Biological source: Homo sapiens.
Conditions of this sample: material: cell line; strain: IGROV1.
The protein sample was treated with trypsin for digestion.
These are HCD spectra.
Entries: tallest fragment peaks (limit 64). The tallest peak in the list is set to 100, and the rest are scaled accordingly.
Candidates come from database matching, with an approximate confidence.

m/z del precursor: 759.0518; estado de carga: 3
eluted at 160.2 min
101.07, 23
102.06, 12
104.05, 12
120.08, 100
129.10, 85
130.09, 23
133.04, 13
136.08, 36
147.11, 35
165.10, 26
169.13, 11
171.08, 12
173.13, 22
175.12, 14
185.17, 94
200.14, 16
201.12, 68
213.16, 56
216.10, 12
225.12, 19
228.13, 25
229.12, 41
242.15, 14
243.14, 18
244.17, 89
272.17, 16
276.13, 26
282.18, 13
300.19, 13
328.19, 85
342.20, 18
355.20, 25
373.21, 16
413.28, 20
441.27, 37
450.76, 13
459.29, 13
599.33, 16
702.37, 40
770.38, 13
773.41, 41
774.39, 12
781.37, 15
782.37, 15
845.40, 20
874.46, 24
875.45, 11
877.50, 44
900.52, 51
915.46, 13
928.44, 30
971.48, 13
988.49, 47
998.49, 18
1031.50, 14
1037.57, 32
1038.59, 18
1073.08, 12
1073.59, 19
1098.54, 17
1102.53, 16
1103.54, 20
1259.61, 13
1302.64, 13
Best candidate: IVDIIDTTGSGDVNTATEVEPK via the M+1 peak (confidence 90%)
Modified residues: none; Elemental formula: C96H160N24O39; Calculated mass: 2273.1275 Da; Cleavages seen: 11 of 21; Species: Homo sapiens; Order taken from the database: I1-V2, I5-S10, G11-V13, T17-V19
Assignments: 147.11 [y1], 244.17 [y2], 373.21 [y3], 702.37 [y6], 773.41 [y7], 874.46 [y8], 988.49 [y9], 1259.61 [y12], 1031.50 [y20^2+], 213.16 [b2], 328.19 [b3], 441.27 [b4], 129.10 [y1-18], 130.09 [y1-17], 355.20 [y3-18], 971.48 [y9-17], 185.17 [a2], 300.19 [a3], 413.28 [a4], 342.20 [int(DII)], 102.06 [Imm-E]